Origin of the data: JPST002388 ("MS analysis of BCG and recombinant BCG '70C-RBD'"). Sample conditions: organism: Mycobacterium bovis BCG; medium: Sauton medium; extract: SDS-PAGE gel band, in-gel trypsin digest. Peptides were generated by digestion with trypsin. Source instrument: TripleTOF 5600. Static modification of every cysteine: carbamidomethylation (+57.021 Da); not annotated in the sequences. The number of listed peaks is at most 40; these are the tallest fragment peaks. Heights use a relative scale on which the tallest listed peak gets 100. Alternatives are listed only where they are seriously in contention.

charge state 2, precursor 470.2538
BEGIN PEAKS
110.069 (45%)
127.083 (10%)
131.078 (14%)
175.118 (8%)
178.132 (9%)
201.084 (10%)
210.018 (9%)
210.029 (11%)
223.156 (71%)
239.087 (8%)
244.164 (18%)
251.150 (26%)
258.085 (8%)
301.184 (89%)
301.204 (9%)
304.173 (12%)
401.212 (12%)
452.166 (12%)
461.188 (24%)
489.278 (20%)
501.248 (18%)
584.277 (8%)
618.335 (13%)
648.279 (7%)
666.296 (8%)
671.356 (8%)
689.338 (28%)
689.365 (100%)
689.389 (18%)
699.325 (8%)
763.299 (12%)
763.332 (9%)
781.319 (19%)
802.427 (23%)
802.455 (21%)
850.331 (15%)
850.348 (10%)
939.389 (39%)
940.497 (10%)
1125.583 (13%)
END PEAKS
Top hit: HIAEASGVR
Match confidence: 98%
Molecular formula: C39H66N14O13 | Monoisotopic mass: 938.4934 Da | Mass error: -0.4 ppm | Explained intensity: 40% | Cleavages seen: 4 of 8 | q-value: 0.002 | Precursor neutral mass: 938.493 Da | Residues the ladder does not order: A3-E4, A5-V8
Peaks accounted for: Imm-H 110.069, y_1 175.118, a_2 223.156, b_2 251.150, b_3-H2O 304.173, y_4-NH3 401.212, y_5 489.278, y_7-H2O 671.356, y_7 689.365, y_8 802.455